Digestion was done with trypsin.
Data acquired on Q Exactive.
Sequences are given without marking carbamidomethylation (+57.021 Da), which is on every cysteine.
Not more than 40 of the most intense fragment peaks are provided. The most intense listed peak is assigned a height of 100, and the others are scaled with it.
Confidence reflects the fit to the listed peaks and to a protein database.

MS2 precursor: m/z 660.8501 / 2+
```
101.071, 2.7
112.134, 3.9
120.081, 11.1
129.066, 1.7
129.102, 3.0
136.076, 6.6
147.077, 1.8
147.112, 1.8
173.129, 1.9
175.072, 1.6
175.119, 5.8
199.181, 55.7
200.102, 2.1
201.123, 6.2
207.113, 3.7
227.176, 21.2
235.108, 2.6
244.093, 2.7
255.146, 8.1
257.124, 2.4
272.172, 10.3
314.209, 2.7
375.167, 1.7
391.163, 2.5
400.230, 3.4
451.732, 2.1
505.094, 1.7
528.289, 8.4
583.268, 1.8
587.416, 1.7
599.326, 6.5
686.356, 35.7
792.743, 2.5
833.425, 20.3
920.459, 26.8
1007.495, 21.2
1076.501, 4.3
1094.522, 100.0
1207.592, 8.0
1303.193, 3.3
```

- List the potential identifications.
  1. ILSSSFSAQQPR (confidence 99%)

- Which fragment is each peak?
  imm Q (101.071); imm F (120.081); internal-SS-28 (147.077); internal-LS-28 (173.129); internal-SS (175.072); y1 (175.119); a2 (199.181); internal-AQ (200.102); internal-LS (201.123); internal-SF-28 (207.113); b2 (227.176); internal-SF (235.108); y2-17 (255.146); internal-QQ (257.124); y2 (272.172); b3 (314.209); y3 (400.230); y8-18^2 (451.732); y4 (528.289); y5 (599.326); y6 (686.356); y7 (833.425); y8 (920.459); y9 (1007.495); y10 (1094.522)

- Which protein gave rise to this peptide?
  76K protein (TPE_0631, S5ZKQ0, Treponema pedis), residues 578 to 589.

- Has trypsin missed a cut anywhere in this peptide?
  No.